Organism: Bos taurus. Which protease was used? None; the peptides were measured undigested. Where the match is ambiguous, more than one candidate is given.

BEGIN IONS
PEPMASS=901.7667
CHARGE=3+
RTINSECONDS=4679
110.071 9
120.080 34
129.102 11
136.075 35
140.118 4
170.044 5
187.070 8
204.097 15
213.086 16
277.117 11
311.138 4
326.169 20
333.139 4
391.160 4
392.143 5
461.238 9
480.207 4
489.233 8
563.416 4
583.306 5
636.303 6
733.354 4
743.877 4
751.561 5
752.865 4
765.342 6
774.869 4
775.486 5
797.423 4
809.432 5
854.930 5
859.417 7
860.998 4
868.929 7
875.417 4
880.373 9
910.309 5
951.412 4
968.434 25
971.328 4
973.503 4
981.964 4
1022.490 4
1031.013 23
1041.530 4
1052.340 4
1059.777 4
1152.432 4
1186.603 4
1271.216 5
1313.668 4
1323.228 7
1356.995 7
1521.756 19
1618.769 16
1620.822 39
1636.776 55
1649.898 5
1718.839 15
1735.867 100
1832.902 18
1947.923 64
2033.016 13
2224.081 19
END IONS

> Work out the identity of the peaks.
204.097 y2 +NA, 333.139 y3 +E, 480.207 y4 +F, 968.434 y8, 213.086 b2 +DP, 583.306 b5 +KEL, 1186.603 b10, 1636.776 b14, 1735.867 b15 +V, 1832.902 b16 +P, 1947.923 b17 +D, 1031.013 b18++ +L, 2224.081 b19 +Y, 187.070 y2-NH3, 951.412 y8-NH3, 774.869 b13-NH3++, 1618.769 b14-H2O, 1718.839 b15-NH3, 859.417 b15-H2O++, 1022.490 b18-NH3++, 277.117 internal FE, 311.138 internal YF, 326.169 internal PDL, 391.160 internal FEN, 489.233 internal PDLY, 636.303 internal PDLYF, 765.342 internal PDLYFE, 120.080 imm(F), 136.075 imm(Y)

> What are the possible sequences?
{"DPKELDKVFNDYTAVPDLYFENA": 0.99}

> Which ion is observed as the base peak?
The peak at m/z 1735.867 belongs to b15, i.e. the first 15 residues (DPKELDKVFNDYTAV), charge 1+.

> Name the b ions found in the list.
b2, b5, b10, b14, b15, b16, b17, b18 and b19.

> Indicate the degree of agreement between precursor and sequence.
theoretical_mz=901.7657; error=+1.1 ppm.